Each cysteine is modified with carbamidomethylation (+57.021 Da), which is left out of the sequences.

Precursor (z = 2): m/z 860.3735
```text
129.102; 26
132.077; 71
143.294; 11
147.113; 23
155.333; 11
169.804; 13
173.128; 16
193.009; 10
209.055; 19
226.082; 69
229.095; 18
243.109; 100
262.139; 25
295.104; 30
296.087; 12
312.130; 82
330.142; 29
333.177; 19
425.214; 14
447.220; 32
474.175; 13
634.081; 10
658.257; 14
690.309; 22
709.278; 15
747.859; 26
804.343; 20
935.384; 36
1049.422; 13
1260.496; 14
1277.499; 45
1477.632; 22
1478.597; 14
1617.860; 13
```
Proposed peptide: NQSINNNMNNENADK
Estimated confidence: high, 99%
Other contenders: none found
Mods: none | Formula: C65H106N24O29S | Calculated monoisotopic mass: 1718.7278 Da | Explained intensity: 69% | Bonds covered: 11 of 14 | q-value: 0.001 | Protein: Rhoptry neck protein 4 (PF3D7_1116000, Q8IIK5) | Organism: Plasmodium falciparum | Order taken from the database: N1-Q2, N10-E11
Interpreted peaks: [(243.109, "b2+"), (312.130, "b3-H2O+"), (226.082, "b2-NH3+"), (1277.499, "y11+"), (935.384, "y8+"), (447.220, "y4+"), (330.142, "b3+"), (129.102, "y1-H2O+"), (262.139, "y2+"), (147.113, "y1+"), (690.309, "y6+"), (1477.632, "y13+"), (804.343, "y7+"), (333.177, "y3+"), (229.095, "int(NN)"), (425.214, "b4-H2O+"), (1260.496, "y11-NH3+"), (1049.422, "y9+"), (474.175, "int(NNNM)")]

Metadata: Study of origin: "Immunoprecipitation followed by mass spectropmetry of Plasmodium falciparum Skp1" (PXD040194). The sample analysed here came from Plasmodium falciparum 3D7. The protein sample was treated with trypsin for digestion. Spectra were recorded on Q Exactive HF using HCD fragmentation.